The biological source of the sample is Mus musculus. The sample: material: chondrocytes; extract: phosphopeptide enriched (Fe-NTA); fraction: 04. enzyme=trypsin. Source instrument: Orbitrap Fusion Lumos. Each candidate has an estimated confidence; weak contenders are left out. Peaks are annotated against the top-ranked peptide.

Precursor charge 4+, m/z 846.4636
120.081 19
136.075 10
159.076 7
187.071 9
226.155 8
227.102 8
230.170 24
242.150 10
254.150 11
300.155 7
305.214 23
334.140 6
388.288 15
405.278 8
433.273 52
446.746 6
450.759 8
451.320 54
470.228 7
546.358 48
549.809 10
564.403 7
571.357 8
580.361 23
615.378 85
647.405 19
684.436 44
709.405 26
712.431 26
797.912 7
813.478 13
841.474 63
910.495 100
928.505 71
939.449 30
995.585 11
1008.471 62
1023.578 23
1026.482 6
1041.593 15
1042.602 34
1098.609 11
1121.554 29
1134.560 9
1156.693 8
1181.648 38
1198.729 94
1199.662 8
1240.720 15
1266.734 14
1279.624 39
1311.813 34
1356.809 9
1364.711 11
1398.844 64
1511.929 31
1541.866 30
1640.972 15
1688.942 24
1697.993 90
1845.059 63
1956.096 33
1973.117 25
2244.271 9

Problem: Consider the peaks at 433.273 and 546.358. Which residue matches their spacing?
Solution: The residue matching the gap of 113.085 is leucine or isoleucine (L/I), residue mass 113.084.

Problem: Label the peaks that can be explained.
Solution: 451.320 [y1]; 580.361 [y2]; 709.405 [y3]; 571.357 [y4^2]; 1198.729 [y5]; 1311.813 [y6]; 1398.844 [y7]; 1511.929 [y8]; 1640.972 [y9]; 1697.993 [y10]; 1845.059 [y11]; 1973.117 [y12]; 2244.271 [y15]; 433.273 [b1]; 546.358 [b2]; 939.449 [b5]; 1026.482 [b6]; 647.405 [y6-18^2]; 1956.096 [y12-17]; 615.378 [b3-98]; 712.431 [b4-98]; 841.474 [b5-98]; 928.505 [b6-98]; 1008.471 [b6-18]; 1041.593 [b7-98]; 1121.554 [b7-18]; 1098.609 [b8-98]; 1199.662 [b9-98]; 1279.624 [b9-18]; 405.278 [a1]; 159.076 [GT internal]; 187.071 [GE internal]; 227.102 [PE internal]; 242.150 [LQ internal]; 300.155 [GEL internal]; 334.140 [FGE internal]; 120.081 [imm. F]; 305.214 [tag ion]

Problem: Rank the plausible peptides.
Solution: (+304.21)-QLS(+79.97)PESLGTLQFGELSLGK(+304.21)EEK(+304.21) [near certain, 99%]

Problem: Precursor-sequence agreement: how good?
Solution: The m/z should be 846.4636 in theory, so the error is 0.0 ppm.